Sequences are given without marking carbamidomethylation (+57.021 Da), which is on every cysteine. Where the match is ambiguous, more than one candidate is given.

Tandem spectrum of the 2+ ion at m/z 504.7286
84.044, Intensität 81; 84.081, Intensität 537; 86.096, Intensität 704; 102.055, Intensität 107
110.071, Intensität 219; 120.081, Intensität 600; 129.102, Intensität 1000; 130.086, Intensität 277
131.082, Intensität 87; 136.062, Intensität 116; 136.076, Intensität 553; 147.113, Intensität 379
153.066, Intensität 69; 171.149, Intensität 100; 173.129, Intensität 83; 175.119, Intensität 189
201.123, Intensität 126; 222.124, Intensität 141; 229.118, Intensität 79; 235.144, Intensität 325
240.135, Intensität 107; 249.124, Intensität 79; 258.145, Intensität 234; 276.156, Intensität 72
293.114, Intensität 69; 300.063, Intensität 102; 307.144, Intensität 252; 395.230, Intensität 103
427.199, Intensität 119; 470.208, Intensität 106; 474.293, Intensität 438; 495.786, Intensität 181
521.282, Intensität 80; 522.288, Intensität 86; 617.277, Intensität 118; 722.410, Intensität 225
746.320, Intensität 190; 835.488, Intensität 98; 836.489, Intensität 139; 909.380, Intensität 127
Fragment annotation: 147.113 (y1+ +K); 307.144 (y2+ +C); 470.208 (y3+ +Y); 617.277 (y4+ +F); 746.320 (y5+ +E); 909.380 (y6+ +Y); 129.102 (y1-H2O+); 130.086 (y1-NH3+); 235.144 (a2+); 84.044 (immonium E-H2O); 84.081 (immonium K-NH3); 102.055 (immonium E); 120.081 (immonium F); 136.076 (immonium Y)
Call: VYEFYCK
Posterior probability: 0.99
Chemical formula: C48H65N9O13S | Calculated monoisotopic mass: 1007.4423 Da | Mass error: +0.4 ppm | Measured neutral mass: 1007.443 Da

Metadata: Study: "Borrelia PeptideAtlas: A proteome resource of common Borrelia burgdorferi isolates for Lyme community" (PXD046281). The sample under study is from Borreliella burgdorferi. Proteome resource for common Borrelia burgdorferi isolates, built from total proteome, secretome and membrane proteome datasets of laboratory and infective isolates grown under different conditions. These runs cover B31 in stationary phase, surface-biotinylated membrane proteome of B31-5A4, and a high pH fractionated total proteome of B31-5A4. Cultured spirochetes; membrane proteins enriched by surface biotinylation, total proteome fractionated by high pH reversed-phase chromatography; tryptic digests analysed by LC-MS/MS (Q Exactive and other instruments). Conditions of this sample: run type: fraction series; strain: B31-5A4; extract: total proteome, high pH reversed-phase fractionation; fraction: fraction 1.